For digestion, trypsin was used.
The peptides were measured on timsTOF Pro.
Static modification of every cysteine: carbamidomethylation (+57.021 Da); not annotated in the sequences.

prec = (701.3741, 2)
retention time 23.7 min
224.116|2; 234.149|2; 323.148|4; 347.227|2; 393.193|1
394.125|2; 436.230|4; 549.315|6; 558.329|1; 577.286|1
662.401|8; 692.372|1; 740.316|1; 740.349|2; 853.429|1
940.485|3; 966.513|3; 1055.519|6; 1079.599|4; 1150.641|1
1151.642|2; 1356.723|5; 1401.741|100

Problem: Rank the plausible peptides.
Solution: NHALIIYDDLSK (firm)

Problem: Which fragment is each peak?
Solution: 1401.741 [p]; 662.401 [b6]; 1055.519 [b9]; 549.315 [b5]; 1079.599 [y9]; 323.148 [b3]; 436.230 [b4]; 966.513 [y8]; 940.485 [b8]; 347.227 [y3]; 740.349 [y6]; 224.116 [a2]; 1151.642 [y10 isotope]; 394.125 [int YDD]; 234.149 [y2]; 853.429 [y7]; 1150.641 [y10]; 692.372 [p-H2O^2]; 577.286 [y5]

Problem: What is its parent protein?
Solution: ATP synthase subunit alpha (PBANKA_0313800, A0A509AFX4), residues 300 to 311.

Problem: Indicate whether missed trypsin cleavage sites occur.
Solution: None.